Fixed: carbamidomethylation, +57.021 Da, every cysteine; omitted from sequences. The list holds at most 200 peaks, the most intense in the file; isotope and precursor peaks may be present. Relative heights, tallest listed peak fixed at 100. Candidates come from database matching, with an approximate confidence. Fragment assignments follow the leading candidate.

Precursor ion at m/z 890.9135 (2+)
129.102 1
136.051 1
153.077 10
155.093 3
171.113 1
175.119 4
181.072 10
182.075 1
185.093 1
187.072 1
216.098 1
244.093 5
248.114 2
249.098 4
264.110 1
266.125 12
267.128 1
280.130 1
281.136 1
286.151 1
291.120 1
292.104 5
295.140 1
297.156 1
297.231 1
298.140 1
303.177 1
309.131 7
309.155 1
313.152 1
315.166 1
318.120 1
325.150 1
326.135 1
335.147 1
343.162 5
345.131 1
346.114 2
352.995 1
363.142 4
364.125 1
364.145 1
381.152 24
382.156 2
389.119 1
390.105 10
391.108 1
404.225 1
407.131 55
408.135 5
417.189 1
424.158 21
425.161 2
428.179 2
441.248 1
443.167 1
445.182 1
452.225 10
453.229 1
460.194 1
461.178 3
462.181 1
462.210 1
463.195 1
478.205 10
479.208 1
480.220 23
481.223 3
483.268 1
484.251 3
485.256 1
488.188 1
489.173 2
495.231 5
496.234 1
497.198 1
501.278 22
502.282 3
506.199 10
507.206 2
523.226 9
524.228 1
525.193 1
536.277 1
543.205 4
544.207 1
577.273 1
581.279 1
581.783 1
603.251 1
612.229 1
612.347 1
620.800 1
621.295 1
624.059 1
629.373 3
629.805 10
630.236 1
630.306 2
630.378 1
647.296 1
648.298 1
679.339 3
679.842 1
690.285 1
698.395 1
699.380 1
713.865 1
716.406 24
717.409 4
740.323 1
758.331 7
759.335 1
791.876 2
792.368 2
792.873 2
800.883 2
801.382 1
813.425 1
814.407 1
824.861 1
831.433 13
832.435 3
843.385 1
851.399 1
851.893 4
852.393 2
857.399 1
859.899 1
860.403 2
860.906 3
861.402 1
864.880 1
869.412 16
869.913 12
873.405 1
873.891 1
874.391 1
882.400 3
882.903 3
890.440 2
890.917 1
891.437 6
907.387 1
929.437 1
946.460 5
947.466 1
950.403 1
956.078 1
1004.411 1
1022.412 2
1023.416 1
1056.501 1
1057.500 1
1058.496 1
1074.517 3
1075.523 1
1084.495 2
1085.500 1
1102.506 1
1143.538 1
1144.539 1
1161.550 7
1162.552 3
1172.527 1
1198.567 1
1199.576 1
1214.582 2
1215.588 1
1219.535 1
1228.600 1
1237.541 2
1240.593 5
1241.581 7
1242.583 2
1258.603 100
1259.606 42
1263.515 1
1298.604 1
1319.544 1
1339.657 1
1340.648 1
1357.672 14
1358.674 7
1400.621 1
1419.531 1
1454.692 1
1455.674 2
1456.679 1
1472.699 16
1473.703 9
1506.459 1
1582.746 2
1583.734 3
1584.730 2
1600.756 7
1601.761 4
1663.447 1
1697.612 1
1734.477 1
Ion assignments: 1258.603: y11; 407.131: b3-NH3; 1259.606: y11 iso1; 716.406: y6; 501.278: y4; 424.158: b3; 1472.699: y13; 1357.672: y12; 831.433: y7; 181.072: b1; 506.199: b4-NH3; 629.805: y11 2+; 153.077: a1; 523.226: b4; 1473.703: y13 iso1; 1358.674: y12 iso1; 1161.550: y10; 309.131: b2; 1241.581: y11-NH3; 1600.756: y14; 1240.593: y11-H2O; 495.231: a4; 292.104: b2-NH3; 946.460: y8; 244.093: int QD; 408.135: b3-NH3 iso1; 343.162: int QDV; 175.119: y1; 1601.761: y14 iso1; 717.409: y6 iso1; 543.205: int PSQDD; 629.373: y5; 1162.552: y10 iso1; 882.400: precursor-NH3 2+; 882.903: precursor-NH3 2+ iso1; 832.435: y7 iso1; 679.339: y12 2+; 1074.517: y9; 1583.734: y14-NH3; 502.282: y4 iso1; 484.251: y4-NH3; 630.306: y11 2+ iso1; 792.368: y14-NH3 2+; 428.179: int PSQD; 1242.583: y11-NH3 iso1; 1584.730: y14-NH3 iso1; 791.876: y14-H2O 2+; 1455.674: y13-NH3; 800.883: y14 2+; 425.161: b3 iso1; 1582.746: y14-H2O; 507.206: b4-NH3 iso1; 792.873: y14-NH3 2+ iso1; 1057.500: y9-NH3; 947.466: y8 iso1; 303.177: y2; 581.279: y10 2+; 679.842: y12 2+ iso1; 1075.523: y9 iso1; 814.407: y7-NH3; 1339.657: y12-H2O; 890.917: precursor 2+; 404.225: y3; 1056.501: y9-H2O; 929.437: y8-NH3; 801.382: y14 2+ iso1; 620.800: y11-H2O 2+; 1454.692: y13-H2O; 524.228: b4 iso1; 699.380: y6-NH3; 698.395: y6-H2O; 813.425: y7-H2O; 483.268: y4-H2O; 182.075: b1 iso1; 295.140: int PSQ-H2O; 544.207: int PSQDD iso1; 281.136: a2; 313.152: int PSQ; 1263.515: b11-NH3; 286.151: y2-NH3; 1456.679: y13-NH3 iso1; 185.093: int PS; 950.403: b8; 1058.496: y9-NH3 iso1; 291.120: b2-H2O; 630.236: int PSQDDS; 612.347: y5-NH3; 581.783: y10 2+ iso1; 216.098: int SQ; 485.256: y4-NH3 iso1; 1143.538: y10-H2O; 1144.539: y10-H2O iso1; 690.285: b6-NH3; 603.251: b5-NH3; 496.234: a4 iso1
Assignment: [Carbamyl]-HQDVPSQDDSKPTQR, probability 99%
Species: Homo sapiens; Observed mass: 1779.812 Da; Order not fixed by the main ion series: none

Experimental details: The analysed material came from Homo sapiens. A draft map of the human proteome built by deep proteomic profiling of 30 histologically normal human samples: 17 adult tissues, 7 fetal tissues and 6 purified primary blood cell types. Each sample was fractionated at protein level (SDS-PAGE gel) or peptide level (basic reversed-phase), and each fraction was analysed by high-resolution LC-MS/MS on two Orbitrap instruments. Experimental condition: clinical group: histologically normal; time: adult; material: CD4+ T cells; extract: basic reversed-phase peptide fractionation; method: basic reversed-phase fractionation, LTQ Orbitrap Elite; fraction: 01. The protease used was trypsin. Fragmentation was carried out by HCD.